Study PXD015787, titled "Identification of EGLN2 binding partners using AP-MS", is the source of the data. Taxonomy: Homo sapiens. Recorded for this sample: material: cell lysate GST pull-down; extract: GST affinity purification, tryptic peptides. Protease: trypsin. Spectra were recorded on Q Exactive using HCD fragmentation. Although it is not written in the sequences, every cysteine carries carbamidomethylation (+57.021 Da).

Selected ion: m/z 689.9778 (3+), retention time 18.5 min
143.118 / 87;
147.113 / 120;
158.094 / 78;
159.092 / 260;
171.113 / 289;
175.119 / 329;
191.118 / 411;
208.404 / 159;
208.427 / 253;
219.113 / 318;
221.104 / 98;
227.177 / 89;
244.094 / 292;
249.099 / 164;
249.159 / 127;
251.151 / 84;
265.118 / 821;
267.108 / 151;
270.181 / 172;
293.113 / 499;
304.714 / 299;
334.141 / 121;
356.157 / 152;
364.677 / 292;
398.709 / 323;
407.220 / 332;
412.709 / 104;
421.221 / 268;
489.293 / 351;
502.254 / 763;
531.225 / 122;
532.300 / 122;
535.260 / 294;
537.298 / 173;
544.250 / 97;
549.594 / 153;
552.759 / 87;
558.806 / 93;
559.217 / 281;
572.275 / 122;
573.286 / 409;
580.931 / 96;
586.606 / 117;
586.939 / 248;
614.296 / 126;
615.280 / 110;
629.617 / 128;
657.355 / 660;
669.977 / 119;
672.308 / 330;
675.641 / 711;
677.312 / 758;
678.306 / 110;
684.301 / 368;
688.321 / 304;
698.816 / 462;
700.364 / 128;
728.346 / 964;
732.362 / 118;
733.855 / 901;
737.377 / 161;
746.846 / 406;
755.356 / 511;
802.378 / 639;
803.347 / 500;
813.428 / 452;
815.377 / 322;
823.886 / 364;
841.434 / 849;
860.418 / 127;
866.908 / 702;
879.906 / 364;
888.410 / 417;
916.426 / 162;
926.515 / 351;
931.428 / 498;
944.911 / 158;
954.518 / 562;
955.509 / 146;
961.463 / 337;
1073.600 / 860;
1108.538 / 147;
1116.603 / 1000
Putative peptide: YEEHLYERDEGDK[Carbamyl]WR
Probability: 75%
Observed mass: 2066.912 Da
Fragment ions: 265.118 = a2+, 755.356 = y11++, 293.113 = b2+, 698.816 = y10++, 888.410 = y13++, 746.846 = y11-NH3++, 684.301 = precursor-NH3+++, 823.886 = y12++, 879.906 = y13-NH3++, 672.308 = b5+, 175.119 = y1+, 815.377 = y6-H2O+, 559.217 = b4+, 159.092 = immonium W, 549.594 = y12+++, 532.300 = y3+, 544.250 = y8-NH3++, 552.759 = y8++, 158.094 = y1-NH3+